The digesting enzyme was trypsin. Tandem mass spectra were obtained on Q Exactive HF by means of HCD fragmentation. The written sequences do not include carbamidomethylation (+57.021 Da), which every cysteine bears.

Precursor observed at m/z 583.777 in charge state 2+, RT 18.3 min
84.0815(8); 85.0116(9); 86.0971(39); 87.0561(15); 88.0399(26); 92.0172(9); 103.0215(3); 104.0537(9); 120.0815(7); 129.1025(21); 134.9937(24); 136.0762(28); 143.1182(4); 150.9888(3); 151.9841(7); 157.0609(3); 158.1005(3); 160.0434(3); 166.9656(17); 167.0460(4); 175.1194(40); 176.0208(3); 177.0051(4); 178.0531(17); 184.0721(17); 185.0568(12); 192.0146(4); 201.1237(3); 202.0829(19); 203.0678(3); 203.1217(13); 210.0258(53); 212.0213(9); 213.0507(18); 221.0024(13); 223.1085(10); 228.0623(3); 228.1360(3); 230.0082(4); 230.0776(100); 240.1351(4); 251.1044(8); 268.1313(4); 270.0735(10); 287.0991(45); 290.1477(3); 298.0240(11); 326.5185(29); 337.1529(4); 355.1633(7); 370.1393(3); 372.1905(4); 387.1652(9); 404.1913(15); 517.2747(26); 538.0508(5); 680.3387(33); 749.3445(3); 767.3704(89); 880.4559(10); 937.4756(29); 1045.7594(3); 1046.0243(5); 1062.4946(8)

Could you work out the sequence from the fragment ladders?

The precursor at m/z 583.777, charge 2+, has a neutral mass of 1165.539 Da.

The y series is read from the C-terminus and starts from water plus a proton (19.018):
y1 175.1194: +156.1016 = R
y2 290.1477: +115.0283 = D
y3 404.1913: +114.0436 = N
y4 517.2747: +113.0834 = L/I
y5 680.3387: +163.0640 = Y
y6 767.3704: +87.0317 = S
y7 880.4559: +113.0855 = L/I
y8 937.4756: +57.0197 = G
The last y ion falls 229.07 short of MH+, which corresponds to a gap, perhaps D + N

b series, N-terminal residue first, counted from a proton (1.007):
b2 230.0776: +229.0703 = a gap, perhaps D + N
b3 287.0991: +57.0215 = G

Reading, N- to C-terminus: <gap 229.0703>GLSYLNDR (unresolved stretches are given as masses). I and L are not distinguished.

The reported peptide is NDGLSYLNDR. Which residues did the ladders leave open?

Gap 229.0703 -> ND (229.070)
Its calculated mass is 1165.536 Da, and the precursor gives 1165.539.

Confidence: 99%
Fragment ions: immonium L/I (86.0971); a1 (87.0561); immonium D (88.0399); immonium Y (136.0762); y1 (175.1194); int(LS) (201.1237); a2 (202.0829); b2-NH3 (213.0507); int(SY-CO) (223.1085); int(LN) (228.1360); b2 (230.0776); int(SY) (251.1044); b3-NH3 (270.0735); b3 (287.0991); y2 (290.1477); y3-NH3 (387.1652); y3 (404.1913); y4 (517.2747); y5 (680.3387); y6 (767.3704); y7 (880.4559); y8 (937.4756)